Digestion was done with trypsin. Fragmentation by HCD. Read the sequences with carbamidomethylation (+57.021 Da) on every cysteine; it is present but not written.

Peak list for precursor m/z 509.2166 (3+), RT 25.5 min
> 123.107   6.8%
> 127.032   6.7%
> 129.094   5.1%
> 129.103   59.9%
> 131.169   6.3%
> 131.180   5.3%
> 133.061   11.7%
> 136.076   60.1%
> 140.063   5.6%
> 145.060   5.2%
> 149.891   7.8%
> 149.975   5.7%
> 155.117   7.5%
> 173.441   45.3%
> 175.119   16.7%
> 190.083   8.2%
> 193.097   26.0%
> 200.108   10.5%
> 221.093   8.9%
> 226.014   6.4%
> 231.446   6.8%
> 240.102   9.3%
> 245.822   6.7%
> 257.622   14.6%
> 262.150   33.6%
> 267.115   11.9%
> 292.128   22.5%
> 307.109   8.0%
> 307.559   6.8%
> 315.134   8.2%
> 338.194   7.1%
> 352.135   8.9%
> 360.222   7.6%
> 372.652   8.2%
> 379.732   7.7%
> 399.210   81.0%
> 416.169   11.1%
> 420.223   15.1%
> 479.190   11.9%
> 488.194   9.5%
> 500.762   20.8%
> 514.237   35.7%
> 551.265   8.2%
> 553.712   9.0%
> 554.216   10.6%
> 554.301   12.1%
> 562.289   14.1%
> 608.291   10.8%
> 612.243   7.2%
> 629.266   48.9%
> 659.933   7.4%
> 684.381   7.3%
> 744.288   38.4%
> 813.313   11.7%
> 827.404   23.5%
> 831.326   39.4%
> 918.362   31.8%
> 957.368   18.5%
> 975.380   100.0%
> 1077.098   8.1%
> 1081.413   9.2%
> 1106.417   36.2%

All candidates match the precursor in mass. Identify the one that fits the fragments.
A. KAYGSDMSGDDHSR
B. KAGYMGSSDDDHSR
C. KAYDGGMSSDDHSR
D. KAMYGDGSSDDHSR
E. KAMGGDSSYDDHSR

Best fit: B
Matched b and y ion counts: 11 for A, 20 for B, 8 for C, 11 for D and 9 for E.

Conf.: very strong, 99%
Assigned peaks:
136.076  Imm-Y
145.060  internal-GS
175.119  y1
193.097  internal-GY-28
200.108  y3(2+)
221.093  internal-GY
257.622  y4(2+)
262.150  y2
292.128  internal-AGY
315.134  y5(2+)
352.135  internal-GYM
372.652  y6(2+)
399.210  y3
416.169  y7(2+)
420.223  b4
479.190  y9-18(2+)
488.194  y9(2+)
514.237  y4
551.265  b5
553.712  y10(2+)
554.216  y10(2+)+i
608.291  b6
612.243  y5-17
629.266  y5
744.288  y6
813.313  y7-18
831.326  y7
918.362  y8
957.368  y9-18
975.380  y9
1106.417  y10